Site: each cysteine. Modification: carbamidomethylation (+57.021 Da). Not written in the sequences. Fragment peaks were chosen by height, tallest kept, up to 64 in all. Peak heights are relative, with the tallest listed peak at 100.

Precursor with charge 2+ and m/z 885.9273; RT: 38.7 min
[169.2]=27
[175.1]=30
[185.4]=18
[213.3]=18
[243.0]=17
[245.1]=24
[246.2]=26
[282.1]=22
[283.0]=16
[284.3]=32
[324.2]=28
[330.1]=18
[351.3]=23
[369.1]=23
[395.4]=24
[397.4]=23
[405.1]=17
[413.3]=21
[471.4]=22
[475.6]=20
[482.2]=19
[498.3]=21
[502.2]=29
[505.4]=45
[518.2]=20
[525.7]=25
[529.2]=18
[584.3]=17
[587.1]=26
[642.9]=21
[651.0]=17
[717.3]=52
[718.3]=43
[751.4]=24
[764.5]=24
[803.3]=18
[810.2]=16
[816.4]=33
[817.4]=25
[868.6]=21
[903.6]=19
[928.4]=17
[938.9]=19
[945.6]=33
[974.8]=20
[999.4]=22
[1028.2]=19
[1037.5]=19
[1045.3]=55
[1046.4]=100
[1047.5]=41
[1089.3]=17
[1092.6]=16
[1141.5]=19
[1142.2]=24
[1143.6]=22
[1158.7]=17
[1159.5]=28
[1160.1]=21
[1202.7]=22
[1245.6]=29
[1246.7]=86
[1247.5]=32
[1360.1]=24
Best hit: EDPALSITQVPDASGDR (99%)
Modifications: none; Calculated monoisotopic mass: 1769.8432 Da; Precursor mass error: -1.8 ppm; Explained intensity: 23%; Bond coverage: 9 of 16; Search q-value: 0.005; Protein: Microtubule-associated serine/threonine-protein kinase 2 (MAST2, Q6P0Q8); Organism: Homo sapiens; Residues whose order the peaks leave open: E1-D2, P3-A4, T8-Q9, P11-D12, A13-D16
Peak labels:
175.1,y1
245.1,b2
324.2,b3-H2O
413.3,b4
498.3,a5
505.4,y5
717.3,y7
816.4,y8
1037.5,b10-NH3
1045.3,y10
1141.5,y11-NH3
1158.7,y11
1245.6,y12

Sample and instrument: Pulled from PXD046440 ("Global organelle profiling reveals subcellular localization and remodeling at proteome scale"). Species listed for the study: Homo sapiens and Human coronavirus OC43. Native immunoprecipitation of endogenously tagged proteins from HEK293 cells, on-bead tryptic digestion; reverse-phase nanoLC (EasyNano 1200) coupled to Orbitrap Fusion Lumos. Sample conditions: strain: HEK293; material: cells. For digestion, trypsin was used. Instrument used: Orbitrap Fusion Lumos. Fragmentation used: HCD. Fragment masses are of low resolution, good to about 0.5 m/z.